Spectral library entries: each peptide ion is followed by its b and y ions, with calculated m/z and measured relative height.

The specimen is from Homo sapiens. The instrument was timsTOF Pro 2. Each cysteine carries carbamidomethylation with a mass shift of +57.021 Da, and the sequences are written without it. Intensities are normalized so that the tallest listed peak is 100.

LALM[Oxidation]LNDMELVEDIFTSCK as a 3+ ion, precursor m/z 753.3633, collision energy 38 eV
* 307.143 -> 66 y2
* 321.649 -> 64 y5^2+
* 394.175 -> 38 y3
* 445.248 -> 70 b4
* 495.223 -> 59 y4
* 549.760 -> 47 y9^2+
* 558.332 -> 27 b5
* 642.292 -> 43 y5
* 672.375 -> 45 b6
* 755.376 -> 34 y6
* 787.402 -> 100 b7
* 870.403 -> 35 y7
* 918.442 -> 47 b8
* 999.445 -> 75 y8
* 1047.485 -> 37 b9
* 1098.514 -> 45 y9
* 1160.569 -> 38 b10
* 1211.598 -> 39 y10
* 1259.637 -> 33 b11

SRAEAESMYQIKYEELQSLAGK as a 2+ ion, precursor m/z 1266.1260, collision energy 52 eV
* 388.255 -> 97 y4
* 603.346 -> 100 y6
* 845.473 -> 98 y8
* 862.372 -> 54 b8
* 1025.436 -> 86 b9
* 1266.578 -> 86 b11
* 1394.673 -> 92 b12

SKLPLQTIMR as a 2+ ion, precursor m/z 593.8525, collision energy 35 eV
* 216.134 -> 31 b2
* 329.218 -> 37 b3
* 520.291 -> 27 y4
* 539.355 -> 32 b5
* 648.350 -> 48 y5
* 667.414 -> 19 b6
* 761.434 -> 41 y6
* 768.461 -> 40 b7
* 858.487 -> 100 y7
* 971.571 -> 65 y8

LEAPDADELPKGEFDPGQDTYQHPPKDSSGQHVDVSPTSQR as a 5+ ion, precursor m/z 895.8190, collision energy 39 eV
* 526.251 -> 48 b5
* 675.342 -> 100 y6
* 699.342 -> 36 y13^2+
* 742.858 -> 53 y14^2+
* 889.437 -> 43 y8
* 891.415 -> 42 b17^2+
* 955.444 -> 5 b18^2+
* 961.472 -> 71 y18^2+

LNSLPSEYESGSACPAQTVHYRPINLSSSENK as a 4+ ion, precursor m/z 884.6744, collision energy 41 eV
* 228.134 -> 70 b2
* 315.166 -> 68 b3
* 428.250 -> 61 b4
* 525.303 -> 50 b5
* 612.335 -> 80 b6
* 741.378 -> 64 b7
* 822.429 -> 75 y14^2+
* 872.952 -> 64 y15^2+
* 878.421 -> 89 y8
* 904.441 -> 46 b8
* 936.982 -> 39 y16^2+
* 972.500 -> 54 y17^2+
* 1021.027 -> 64 y18^2+
* 1033.484 -> 7 b9
* 1088.558 -> 36 y10
* 1101.042 -> 100 y19^2+
* 1136.561 -> 46 y20^2+
* 1177.537 -> 50 b11
* 1208.587 -> 68 y22^2+
* 1252.103 -> 34 y23^2+
* 1316.625 -> 72 y24^2+
* 1398.156 -> 63 y25^2+
* 1506.194 -> 56 y27^2+
* 1638.267 -> 7 b30^2+

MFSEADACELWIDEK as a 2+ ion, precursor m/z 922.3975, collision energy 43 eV
* 279.116 -> 82 b2
* 366.148 -> 34 b3
* 391.182 -> 43 y3
* 495.191 -> 48 b4
* 504.266 -> 50 y4
* 566.228 -> 68 b5
* 681.255 -> 68 b6
* 690.346 -> 100 y5
* 752.292 -> 43 b7
* 803.430 -> 44 y6
* 912.323 -> 52 b8
* 932.472 -> 56 y7
* 1092.503 -> 33 y8
* 1154.449 -> 49 b10
* 1163.540 -> 31 y9
* 1278.567 -> 12 y10
* 1340.529 -> 38 b11
* 1349.604 -> 32 y11
* 1478.647 -> 11 y12
* 1565.679 -> 35 y13

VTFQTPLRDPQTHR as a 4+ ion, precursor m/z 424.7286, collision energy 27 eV
* 377.186 -> 23 y6^2+
* 413.226 -> 53 y3
* 511.778 -> 47 y8^2+
* 560.305 -> 61 y9^2+
* 610.828 -> 100 y10^2+
* 638.337 -> 34 y5
* 674.858 -> 59 y11^2+
* 748.392 -> 51 y12^2+
* 753.364 -> 24 y6

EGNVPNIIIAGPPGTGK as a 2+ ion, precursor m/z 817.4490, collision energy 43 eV
* 301.114 -> 30 b3
* 362.203 -> 28 y4
* 400.183 -> 36 b4
* 459.256 -> 47 y5
* 556.309 -> 20 y6
* 611.278 -> 20 b6
* 613.330 -> 80 y7
* 684.367 -> 100 y8
* 724.362 -> 34 b7
* 797.452 -> 65 y9
* 837.446 -> 22 b8
* 910.536 -> 79 y10
* 950.531 -> 26 b9
* 1023.620 -> 18 y11
* 1137.663 -> 18 y12
* 1234.715 -> 55 y13
* 1329.716 -> 21 b14

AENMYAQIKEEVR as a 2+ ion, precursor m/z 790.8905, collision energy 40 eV
* 274.187 -> 53 y2
* 532.273 -> 100 y4
* 660.367 -> 63 y5
* 972.547 -> 37 y8
* 1135.611 -> 26 y9
* 1178.551 -> 6 b10

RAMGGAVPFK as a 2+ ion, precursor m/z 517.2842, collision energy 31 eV
* 294.181 -> 52 y2
* 391.234 -> 40 y3
* 473.229 -> 37 b5
* 544.266 -> 74 b6
* 643.334 -> 100 b7
* 740.387 -> 55 b8
* 806.423 -> 40 y8
* 887.456 -> 50 b9